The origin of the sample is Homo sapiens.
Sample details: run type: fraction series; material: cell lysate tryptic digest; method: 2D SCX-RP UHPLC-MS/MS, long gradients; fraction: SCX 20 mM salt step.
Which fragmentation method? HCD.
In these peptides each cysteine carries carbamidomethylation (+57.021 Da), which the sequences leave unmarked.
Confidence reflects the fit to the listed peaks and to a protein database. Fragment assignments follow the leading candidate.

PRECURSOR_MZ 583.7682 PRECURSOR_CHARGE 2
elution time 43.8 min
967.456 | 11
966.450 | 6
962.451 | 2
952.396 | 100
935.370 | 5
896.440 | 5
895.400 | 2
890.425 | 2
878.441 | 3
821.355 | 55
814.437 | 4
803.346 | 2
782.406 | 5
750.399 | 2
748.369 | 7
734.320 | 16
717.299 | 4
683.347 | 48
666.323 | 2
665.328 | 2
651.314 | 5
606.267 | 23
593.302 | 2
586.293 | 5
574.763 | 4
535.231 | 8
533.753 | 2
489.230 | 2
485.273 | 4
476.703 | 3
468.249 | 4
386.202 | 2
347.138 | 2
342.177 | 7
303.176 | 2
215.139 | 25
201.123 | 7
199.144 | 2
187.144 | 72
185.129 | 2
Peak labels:
| m/z | ion |
|---|---|
| 187.144 | a2 |
| 215.139 | b2 |
| 347.138 | int(MSQ) |
| 476.703 | y8^2 |
| 535.231 | y4 |
| 574.763 | p-18^2 |
| 606.267 | y5 |
| 717.299 | y6-17 |
| 734.320 | y6 |
| 803.346 | y7-18 |
| 821.355 | y7 |
| 935.370 | y8-17 |
| 952.396 | y8 |
What it could be:
#1 TIMSQACAER (near certain)
Calculated mass: 1165.5220 Da | Precursor error: -0.1 ppm | Share of listed intensity explained: 68% | Precursor neutral mass: 1165.522 Da | Stretches of unproven order: T1-I2, C7-R10